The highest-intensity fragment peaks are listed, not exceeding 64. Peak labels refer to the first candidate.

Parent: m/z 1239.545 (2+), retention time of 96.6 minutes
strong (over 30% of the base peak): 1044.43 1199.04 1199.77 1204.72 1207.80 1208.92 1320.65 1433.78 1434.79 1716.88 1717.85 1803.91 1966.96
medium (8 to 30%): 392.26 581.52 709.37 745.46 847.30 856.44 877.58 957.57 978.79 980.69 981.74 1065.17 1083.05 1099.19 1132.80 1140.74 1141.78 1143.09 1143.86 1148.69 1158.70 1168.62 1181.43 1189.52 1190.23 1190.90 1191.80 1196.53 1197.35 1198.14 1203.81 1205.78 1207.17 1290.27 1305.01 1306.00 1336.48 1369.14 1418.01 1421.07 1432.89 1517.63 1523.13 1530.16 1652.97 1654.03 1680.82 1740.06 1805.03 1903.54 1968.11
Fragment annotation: 392.26 -> y3 +GC(cam)R | 709.37 -> y6 +DSD | 856.44 -> y7 +M(ox) | 957.57 -> y8 +T | 1044.43 -> y9 +S | 1320.65 -> y11 +IY | 1433.78 -> y12 +L | 1716.88 -> y15 +PGE | 1803.91 -> y16 +S | 1966.96 -> y17 +Y | 1158.70 -> b11 | 1434.79 -> b13 +IY | 1189.52 -> y10-H2O | 745.46 -> b7-NH3 | 1140.74 -> b11-H2O | 1141.78 -> b11-NH3 | 1717.85 -> y15 M+1 | 1805.03 -> y16 M+1 | 1968.11 -> y17 M+1
Peptide candidates:
#1 IGNNIYSPGELIYSTM(ox)DSDGC(cam)R, confident, 99%
Modified residues: oxidation on M16 and carbamidomethylation on C21; Elemental formula: C103H160N28O39S2; Monoisotopic mass: 2477.0839 Da; Bond coverage: 10 of 21; Protein match: Mucin-5AC (A0A8V1A049); Precursor neutral mass: 2477.075 Da

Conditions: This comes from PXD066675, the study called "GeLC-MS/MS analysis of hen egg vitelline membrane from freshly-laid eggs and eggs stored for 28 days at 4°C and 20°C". Sample source (organism): Gallus gallus. The enzyme used for digestion was trypsin. Which instrument? LTQ Orbitrap Velos. Low-resolution MS/MS; allow 0.5 m/z on fragment masses.